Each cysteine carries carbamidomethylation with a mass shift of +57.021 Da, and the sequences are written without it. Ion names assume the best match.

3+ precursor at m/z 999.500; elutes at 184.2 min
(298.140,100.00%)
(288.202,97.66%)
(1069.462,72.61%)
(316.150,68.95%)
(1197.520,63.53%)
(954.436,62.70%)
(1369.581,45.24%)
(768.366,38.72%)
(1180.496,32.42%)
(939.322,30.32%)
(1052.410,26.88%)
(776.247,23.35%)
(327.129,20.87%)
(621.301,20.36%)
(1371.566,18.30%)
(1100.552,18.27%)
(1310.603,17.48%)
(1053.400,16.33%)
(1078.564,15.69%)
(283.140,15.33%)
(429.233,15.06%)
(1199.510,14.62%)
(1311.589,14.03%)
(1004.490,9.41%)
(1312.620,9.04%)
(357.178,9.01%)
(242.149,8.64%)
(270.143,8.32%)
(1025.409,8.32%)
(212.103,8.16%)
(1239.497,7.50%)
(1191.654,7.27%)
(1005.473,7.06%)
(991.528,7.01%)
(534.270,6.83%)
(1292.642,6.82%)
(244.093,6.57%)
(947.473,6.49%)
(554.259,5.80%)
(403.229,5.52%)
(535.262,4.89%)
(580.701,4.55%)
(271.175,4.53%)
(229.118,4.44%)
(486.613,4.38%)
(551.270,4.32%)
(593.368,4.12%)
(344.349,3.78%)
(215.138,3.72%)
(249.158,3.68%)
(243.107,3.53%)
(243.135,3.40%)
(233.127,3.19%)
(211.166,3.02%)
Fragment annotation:
* 215.138 = int. LT
* 229.118 = int. DL
* 242.149 = int. LQ
* 243.107 = int. GGQ
* 244.093 = int. QD
* 271.175 = y2-NH3+
* 288.202 = y2+
* 298.140 = int. DSL-H2O
* 316.150 = int. DSL
* 357.178 = int. LQD
* 403.229 = y3+
* 429.233 = int. DSLL
* 534.270 = y4+
* 621.301 = y5+
* 768.366 = y6+
* 954.436 = y8+
* 1069.462 = y9+
* 1180.496 = y10-NH3+
* 1197.520 = y10+
* 1310.603 = y11+
Call: GLTLGGQKCSVIRDSLLQDGEFSMDLR via the M+1 peak
Estimated confidence: more likely than not
Other candidates: GLTLGGQ[Deamidated]KCSVIRDSLLQDGEFSMDLR - less likely
Either deamidation, or the instrument picked a heavier isotope.
Measured neutral mass: 2995.478 Da (M+1 peak)

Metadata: The specimen is from Homo sapiens. Experimental condition: material: colon mucosa biopsy (sigmoid); clinical group: healthy control; method: nanoLC C18, Q Exactive Plus, positive DDA, label-free. Fragmentation = HCD.